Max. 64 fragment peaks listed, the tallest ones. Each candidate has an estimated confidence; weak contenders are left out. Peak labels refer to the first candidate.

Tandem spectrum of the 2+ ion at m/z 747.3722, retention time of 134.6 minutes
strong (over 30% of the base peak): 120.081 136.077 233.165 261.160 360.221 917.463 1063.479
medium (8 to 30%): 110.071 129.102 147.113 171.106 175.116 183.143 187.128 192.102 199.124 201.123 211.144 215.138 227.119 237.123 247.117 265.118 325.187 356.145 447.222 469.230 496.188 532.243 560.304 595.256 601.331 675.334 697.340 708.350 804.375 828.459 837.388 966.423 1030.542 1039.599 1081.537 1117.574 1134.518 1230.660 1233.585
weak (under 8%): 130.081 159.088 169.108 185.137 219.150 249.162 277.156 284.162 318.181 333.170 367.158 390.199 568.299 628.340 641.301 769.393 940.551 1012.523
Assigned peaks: y1 +K 147.113 | y4 +EC(mmts)A 496.188 | y5 +V 595.256 | y6 +I 708.350 | y7 +E 837.388 | y8 +E 966.423 | y9 +P 1063.479 | y9++ 532.243 | y10 +A 1134.518 | y11 +V 1233.585 | b2 +LF 261.160 | b3 +V 360.221 | y1-H2O 129.102 | y2-NH3 201.123 | a2 233.165 | int. FVA 318.181 | int. PEE 356.145 | int. PEEI 469.230 | int. PEEIV 568.299 | int. PEEIVE 697.340 | imm F 120.081
Top hit: LFVAPEEIVEC(mmts)AK, 99%
Modifications: methylthio (MMTS) blocking on C11; Calculated monoisotopic mass: 1492.7306 Da; Precursor mass error: -0.5 ppm; Share of listed intensity explained: 49%; Cleavages seen: 9 of 12; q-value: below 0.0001; Organism: Gallus gallus; Residues whose order the peaks leave open: L1-F2, E10-A12
Apparently also in the isolation window: YTLSILEDIGGGEK (2+, m/z 747.89): b2 265.118 | y4 390.199 | y5 447.222 | y6 560.304 | y7 675.334 | y8 804.375 | y9 917.463 | y10 1030.542 | y11 1117.574 | y12 1230.660

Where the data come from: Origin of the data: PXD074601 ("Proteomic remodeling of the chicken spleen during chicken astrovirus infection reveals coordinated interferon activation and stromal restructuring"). Species sampled: Gallus gallus. Protease for the digest: trypsin. Which instrument? Q Exactive.